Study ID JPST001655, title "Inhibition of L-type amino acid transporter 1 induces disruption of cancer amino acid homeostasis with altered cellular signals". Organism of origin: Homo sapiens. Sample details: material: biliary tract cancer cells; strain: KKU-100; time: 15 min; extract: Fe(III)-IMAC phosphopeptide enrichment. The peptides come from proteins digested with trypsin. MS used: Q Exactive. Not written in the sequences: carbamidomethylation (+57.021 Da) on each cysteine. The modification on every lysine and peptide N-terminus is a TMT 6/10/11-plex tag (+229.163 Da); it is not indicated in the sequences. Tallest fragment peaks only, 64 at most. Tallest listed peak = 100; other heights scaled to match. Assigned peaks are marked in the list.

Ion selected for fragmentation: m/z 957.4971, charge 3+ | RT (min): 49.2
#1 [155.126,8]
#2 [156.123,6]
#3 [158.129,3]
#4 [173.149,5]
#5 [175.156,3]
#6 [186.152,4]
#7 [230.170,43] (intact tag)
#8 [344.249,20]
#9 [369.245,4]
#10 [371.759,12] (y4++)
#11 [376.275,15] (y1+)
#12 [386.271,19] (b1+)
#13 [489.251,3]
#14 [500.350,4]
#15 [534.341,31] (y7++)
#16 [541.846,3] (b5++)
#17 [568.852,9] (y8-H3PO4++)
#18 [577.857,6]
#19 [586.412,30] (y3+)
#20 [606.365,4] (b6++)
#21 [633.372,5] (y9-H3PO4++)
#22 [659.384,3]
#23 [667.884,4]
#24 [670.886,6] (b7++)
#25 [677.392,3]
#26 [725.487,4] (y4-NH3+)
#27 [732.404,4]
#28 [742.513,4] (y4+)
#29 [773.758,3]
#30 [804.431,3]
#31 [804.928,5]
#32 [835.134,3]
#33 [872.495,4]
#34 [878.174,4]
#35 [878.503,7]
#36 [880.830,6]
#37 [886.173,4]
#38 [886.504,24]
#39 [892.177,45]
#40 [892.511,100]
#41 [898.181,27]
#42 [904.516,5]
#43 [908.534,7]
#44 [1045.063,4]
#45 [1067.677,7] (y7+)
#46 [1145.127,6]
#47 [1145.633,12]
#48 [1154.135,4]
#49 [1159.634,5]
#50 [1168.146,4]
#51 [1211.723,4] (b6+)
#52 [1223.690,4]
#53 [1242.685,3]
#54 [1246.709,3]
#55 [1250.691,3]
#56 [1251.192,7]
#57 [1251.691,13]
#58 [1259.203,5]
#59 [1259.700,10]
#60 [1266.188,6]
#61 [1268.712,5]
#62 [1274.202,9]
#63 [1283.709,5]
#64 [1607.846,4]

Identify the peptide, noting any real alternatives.
RPNKQEES[Phospho]ES[Phospho]PVERPLK
Estimated confidence: 99%
Lower-ranked matches: none close

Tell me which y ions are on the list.
y1, y3, y4 and y7.

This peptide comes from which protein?
SRSF protein kinase 1 (SRPK1, Q96SB4), residues 302 to 318.

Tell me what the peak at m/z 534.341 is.
The peak at m/z 534.341 belongs to y7++, i.e. the last 7 residues (PVERPLK), charge 2+.